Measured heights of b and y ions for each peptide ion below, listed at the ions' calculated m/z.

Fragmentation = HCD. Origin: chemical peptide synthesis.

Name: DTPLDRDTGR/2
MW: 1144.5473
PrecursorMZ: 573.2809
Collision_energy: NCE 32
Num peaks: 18
175.119 5 y1
217.082 3 b2
232.140 1 y2
302.662 24 y5²⁺
333.188 29 y3
360.175 1 y6²⁺
416.717 1 y7²⁺
427.219 1 b4
448.215 4 y4
465.244 15 y8²⁺
515.767 100 y9²⁺
604.316 1 y5
698.347 8 b6
719.343 1 y6
813.374 18 b7
914.421 1 b8
929.480 1 y8
971.443 2 b9

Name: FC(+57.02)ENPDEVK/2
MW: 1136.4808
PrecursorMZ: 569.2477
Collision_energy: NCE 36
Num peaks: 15
147.113 25 y1
246.181 30 y2
294.155 3 y5²⁺
308.106 40 b2
375.224 18 y3
437.149 7 b3
490.251 10 y4
495.713 5 y8²⁺
551.192 5 b4
587.304 100 y5
701.346 38 y6
763.272 1 b6
830.389 46 y7
892.314 1 b7
990.420 26 y8

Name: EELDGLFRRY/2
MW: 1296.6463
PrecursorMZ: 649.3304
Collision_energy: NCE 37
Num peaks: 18
182.081 1 y1
259.092 21 b2
338.182 6 y2
372.177 1 b3
377.722 1 y5²⁺
406.232 100 y6²⁺
463.746 2 y7²⁺
487.203 1 b4
494.283 2 y3
520.288 13 y8²⁺
544.225 1 b5
558.793 17 b9²⁺
584.809 7 y9²⁺
657.309 1 b6
811.457 3 y6
926.484 1 y7
960.479 2 b8
1039.568 1 y8

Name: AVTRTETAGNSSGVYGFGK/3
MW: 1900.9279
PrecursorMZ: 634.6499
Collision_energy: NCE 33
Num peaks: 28
147.113 13 y1
171.113 18 b2
204.134 38 y2
272.160 1 b3
286.147 1 y5²⁺
335.682 1 y6²⁺
351.203 28 y3
380.203 5 b7²⁺
408.224 58 y4
428.262 5 b4
444.233 1 b9²⁺
529.309 4 b5
544.770 11 b11²⁺
571.287 100 y5
658.352 32 b6
670.356 25 y6
727.377 74 y7
759.400 41 b7
814.409 61 y8
830.437 41 b8
866.418 16 y17²⁺
887.458 72 b9
901.441 31 y9
1001.501 29 b10
1015.484 8 y10
1072.506 12 y11
1088.533 4 b11
1232.587 7 b13

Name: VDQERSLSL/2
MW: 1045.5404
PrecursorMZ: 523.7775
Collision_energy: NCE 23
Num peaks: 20
132.102 32 y1
215.103 31 b2
219.134 92 y2
332.218 2 y3
343.161 9 b3
358.172 2 b6²⁺
414.714 8 b7²⁺
416.730 28 y7²⁺
419.250 2 y4
458.230 37 b8²⁺
472.204 3 b4
474.243 8 y8²⁺
575.351 13 y5
628.305 8 b5
704.394 25 y6
715.337 11 b6
828.421 100 b7
832.452 47 y7
915.453 40 b8
947.479 44 y8

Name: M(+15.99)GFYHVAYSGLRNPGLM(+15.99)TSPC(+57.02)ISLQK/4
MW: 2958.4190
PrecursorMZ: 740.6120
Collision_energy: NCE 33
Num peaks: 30
147.113 13 y1
205.064 11 b2
275.171 8 y2
326.631 6 b5²⁺
352.133 12 b3
376.165 5 b6²⁺
388.255 7 y3
411.684 4 b7²⁺
423.231 41 y7²⁺
466.747 3 y8²⁺
475.287 22 y4
515.196 2 b4
556.265 11 b15³⁺
588.372 9 y5
590.789 3 y10²⁺
652.255 13 b5
713.363 3 y19³⁺
748.402 12 y6
751.323 12 b6
756.856 13 b13²⁺
805.383 2 b14²⁺
822.360 8 b7
833.893 37 b15²⁺
845.455 100 y7
859.440 7 y15²⁺
890.435 43 b16²⁺
932.487 16 y8
938.445 3 b25³⁺
963.953 9 b17²⁺
1033.535 9 y9

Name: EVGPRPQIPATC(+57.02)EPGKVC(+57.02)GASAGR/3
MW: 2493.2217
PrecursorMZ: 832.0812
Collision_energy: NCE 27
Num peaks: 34
175.119 3 y1
390.210 4 y4
439.248 4 b8²⁺
453.235 6 y9²⁺
518.268 12 y6
523.293 7 b10²⁺
530.272 100 y11²⁺
573.817 7 b11²⁺
594.793 6 y12²⁺
674.808 4 y13²⁺
678.299 34 y7
725.332 10 y14²⁺
764.405 3 b7
766.880 3 b14²⁺
777.367 33 y8
809.377 20 y16²⁺
865.919 4 y17²⁺
877.489 55 b8
905.462 4 y9
908.972 9 b17²⁺
962.484 10 y10
978.475 5 y19²⁺
988.988 4 b18²⁺
1045.579 13 b10
1059.536 68 y11
1132.052 4 b22²⁺
1133.563 3 y22²⁺
1146.627 13 b11
1160.562 4 b23²⁺
1188.579 9 y12
1306.657 5 b12
1348.610 3 y13
1435.700 52 b13
1449.657 4 y14

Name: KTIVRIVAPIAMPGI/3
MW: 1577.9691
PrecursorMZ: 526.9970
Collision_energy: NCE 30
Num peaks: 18
132.102 5 y1
189.123 4 y2
286.176 100 y3
405.782 1 b7²⁺
417.217 4 y4
441.300 7 b8²⁺
442.302 1 b4
489.827 15 b9²⁺
546.369 22 b10²⁺
581.887 66 b11²⁺
647.407 18 b12²⁺
711.488 1 b6
724.445 1 b14²⁺
810.556 3 b7
881.593 7 b8
1091.730 1 b10
1162.767 14 b11
1293.807 1 b12

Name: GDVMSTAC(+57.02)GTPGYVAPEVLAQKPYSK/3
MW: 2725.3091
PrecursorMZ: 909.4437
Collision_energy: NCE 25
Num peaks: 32
147.113 2 y1
234.145 1 y2
272.124 51 b3
403.165 11 b4
411.229 4 y7²⁺
467.771 2 y8²⁺
490.197 8 b5
494.261 20 y4
517.306 1 y9²⁺
591.244 5 b6
622.356 7 y5
630.353 19 y11²⁺
662.281 10 b7
665.872 7 y12²⁺
715.406 4 y13²⁺
821.452 11 y7
822.312 4 b8
825.448 13 y15²⁺
873.975 100 y16²⁺
924.499 15 y17²⁺
934.536 9 y8
953.009 37 y18²⁺
980.381 5 b10
1033.025 56 y19²⁺
1068.543 36 y20²⁺
1119.067 24 y21²⁺
1162.583 34 y22²⁺
1228.103 6 y23²⁺
1259.699 33 y11
1330.737 17 y12
1429.805 7 y13
1746.943 7 y16

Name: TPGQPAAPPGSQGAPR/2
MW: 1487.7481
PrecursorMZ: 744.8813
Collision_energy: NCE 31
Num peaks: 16
175.119 2 y1
199.108 7 b2
256.129 6 b3
272.172 3 y2
384.188 52 b4
433.728 15 y9²⁺
469.246 3 y10²⁺
553.291 13 y12²⁺
623.315 15 b7
694.357 3 y15²⁺
769.395 8 y8
866.448 83 y9
937.485 15 y10
1008.522 8 y11
1105.575 100 y12
1290.655 4 y14

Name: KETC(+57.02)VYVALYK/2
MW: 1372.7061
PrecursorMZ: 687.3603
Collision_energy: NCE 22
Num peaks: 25
147.113 40 y1
258.145 18 b2
310.176 76 y2
359.193 16 b3
423.260 23 y3
440.715 2 b7²⁺
476.234 16 b8²⁺
494.297 33 y4
519.223 7 b4
532.776 9 b9²⁺
558.792 6 y9²⁺
593.366 18 y5
614.308 2 b10²⁺
618.292 17 b5
623.313 6 y10²⁺
756.429 36 y6
781.355 9 b6
855.497 17 y7
880.423 22 b7
951.460 41 b8
1015.528 26 y8
1064.544 82 b9
1116.576 100 y9
1227.608 43 b10
1245.618 100 y10

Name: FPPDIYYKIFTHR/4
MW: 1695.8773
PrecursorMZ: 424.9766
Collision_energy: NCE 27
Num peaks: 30
156.593 2 y2²⁺
175.119 19 y1
207.116 3 y3²⁺
245.128 20 b2
280.651 6 y4²⁺
312.178 15 y2
322.184 5 y7³⁺
337.193 14 y5²⁺
342.181 1 b3
376.538 3 y8³⁺
401.240 21 y6²⁺
413.226 37 y3
414.233 9 y9³⁺
457.208 7 b4
482.772 36 y7²⁺
484.926 100 y11³⁺
517.277 40 y12³⁺
560.294 94 y4
564.303 36 y8²⁺
569.303 3 b9²⁺
570.292 11 b5
620.846 28 y9²⁺
673.378 60 y5
678.359 43 y10²⁺
726.885 25 y11²⁺
733.356 1 b6
801.473 14 y6
964.536 8 y7
1024.514 2 b8
1127.600 3 y8

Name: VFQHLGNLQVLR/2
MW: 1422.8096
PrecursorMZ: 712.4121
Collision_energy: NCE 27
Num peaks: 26
175.119 13 y1
247.144 12 b2
288.203 8 y2
375.203 14 b3
387.271 7 y3
512.262 31 b4
515.330 10 y4
519.280 1 b9²⁺
525.314 66 y9²⁺
568.814 1 b10²⁺
589.344 27 y10²⁺
625.346 42 b5
625.356 42 b11²⁺
628.414 7 y5
662.878 31 y11²⁺
682.367 4 b6
742.457 9 y6
796.410 3 b7
799.478 100 y7
909.494 4 b8
912.562 53 y8
1037.553 4 b9
1049.621 37 y9
1136.621 3 b10
1177.680 9 y10
1249.705 3 b11

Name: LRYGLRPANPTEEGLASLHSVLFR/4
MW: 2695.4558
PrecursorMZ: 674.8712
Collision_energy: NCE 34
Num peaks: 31
175.119 39 y1
217.132 14 b3²⁺
322.187 5 y2
379.719 50 y6²⁺
380.221 24 b10³⁺
435.271 9 y3
436.261 11 y7²⁺
479.777 6 y8²⁺
515.296 7 y9²⁺
521.301 10 b9²⁺
534.340 17 y4
603.361 5 b5
609.323 6 b17³⁺
620.352 9 b11²⁺
621.372 92 y5
684.873 22 b12²⁺
692.704 5 b19³⁺
736.403 5 y20³⁺
749.394 19 b13²⁺
755.410 12 y21³⁺
758.431 70 y6
777.905 100 b14²⁺
779.915 5 y14²⁺
828.441 6 y15²⁺
834.447 48 b15²⁺
869.965 31 b16²⁺
871.515 14 y7
913.481 60 b17²⁺
958.547 20 y8
970.023 35 b18²⁺
1029.584 15 y9